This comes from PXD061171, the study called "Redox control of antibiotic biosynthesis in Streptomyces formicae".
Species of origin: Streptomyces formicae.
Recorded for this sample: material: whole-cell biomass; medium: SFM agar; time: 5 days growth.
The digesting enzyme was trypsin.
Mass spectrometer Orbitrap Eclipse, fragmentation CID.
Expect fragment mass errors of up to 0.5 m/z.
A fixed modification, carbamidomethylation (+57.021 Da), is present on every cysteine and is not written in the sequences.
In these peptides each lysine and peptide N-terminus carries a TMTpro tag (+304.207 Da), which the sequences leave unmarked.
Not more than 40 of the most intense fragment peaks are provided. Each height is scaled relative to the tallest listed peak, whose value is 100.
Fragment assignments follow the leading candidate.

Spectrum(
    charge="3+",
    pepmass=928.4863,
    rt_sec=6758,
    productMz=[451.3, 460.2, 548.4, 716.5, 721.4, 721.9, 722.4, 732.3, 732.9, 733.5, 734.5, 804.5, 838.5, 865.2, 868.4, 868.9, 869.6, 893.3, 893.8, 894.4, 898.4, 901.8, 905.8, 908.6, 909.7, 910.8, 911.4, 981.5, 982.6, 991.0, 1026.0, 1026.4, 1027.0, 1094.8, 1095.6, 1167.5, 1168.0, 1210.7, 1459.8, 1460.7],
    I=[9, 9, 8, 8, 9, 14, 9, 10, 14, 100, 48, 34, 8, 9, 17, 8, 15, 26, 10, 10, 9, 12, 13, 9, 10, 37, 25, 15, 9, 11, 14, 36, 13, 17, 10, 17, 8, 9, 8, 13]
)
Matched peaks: 733.5 y4; 734.5 y4 isotope; 1026.4 b15++; 804.5 y5; 1094.8 b7; 1167.5 b18++; 981.5 b6; 901.8 y13++; 991.0 b14++; 1095.6 b7 isotope; 721.4 b4; 982.6 b6 isotope; 451.3 y1; 868.9 b12++; 1459.8 b10; 716.5 y4-NH3
Top hit: TMLAFLLDSYFEDEAPNAK, probability 0.90
Calculated monoisotopic mass: 2782.4385 Da; Bonds covered: 8 of 18; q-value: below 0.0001; Species: Streptomyces formicae